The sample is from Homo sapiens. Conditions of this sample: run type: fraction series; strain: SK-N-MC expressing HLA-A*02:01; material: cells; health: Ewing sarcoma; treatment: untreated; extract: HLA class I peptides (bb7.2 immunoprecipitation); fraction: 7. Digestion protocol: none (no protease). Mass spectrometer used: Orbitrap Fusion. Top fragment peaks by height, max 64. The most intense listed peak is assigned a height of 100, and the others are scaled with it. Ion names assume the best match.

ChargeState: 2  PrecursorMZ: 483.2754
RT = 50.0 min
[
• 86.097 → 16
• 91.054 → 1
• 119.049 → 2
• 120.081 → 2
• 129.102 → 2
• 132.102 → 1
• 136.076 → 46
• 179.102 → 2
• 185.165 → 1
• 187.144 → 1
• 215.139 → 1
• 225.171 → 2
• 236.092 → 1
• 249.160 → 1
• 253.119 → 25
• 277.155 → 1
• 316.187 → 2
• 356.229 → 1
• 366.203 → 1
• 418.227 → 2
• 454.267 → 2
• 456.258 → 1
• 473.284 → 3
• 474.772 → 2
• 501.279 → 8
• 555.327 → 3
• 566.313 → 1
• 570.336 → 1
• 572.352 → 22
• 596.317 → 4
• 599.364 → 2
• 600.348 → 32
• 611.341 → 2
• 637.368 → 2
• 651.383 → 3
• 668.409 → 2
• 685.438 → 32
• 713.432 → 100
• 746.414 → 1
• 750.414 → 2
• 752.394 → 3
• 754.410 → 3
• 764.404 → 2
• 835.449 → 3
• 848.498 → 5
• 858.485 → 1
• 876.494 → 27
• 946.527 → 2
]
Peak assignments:
- 253.119: y2
- 366.203: y3
- 501.279: b5
- 600.348: b6
- 713.432: b7
- 876.494: b8
- 858.485: b8-H2O
- 473.284: a5
- 572.352: a6
- 685.438: a7
- 848.498: a8
- 249.160: int. IY-CO
- 277.155: int. IY
- 86.097: L/I immonium
- 136.076: Y immonium
Best match: RLGSSVIYA
Reliability: 99%
PTMs: none
Calculated monoisotopic mass: 964.5342 Da
Precursor mass error: +2.1 ppm
Backbone bonds with an ion: 4 of 8
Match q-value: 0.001
Taxon: Homo sapiens
Precursor neutral mass: 964.536 Da
Likely interfering peptide: KLNPPTPSI/2 at m/z 483.79, with y1 132.102, y3 316.187, b3 356.229, y6 611.341, b6 651.383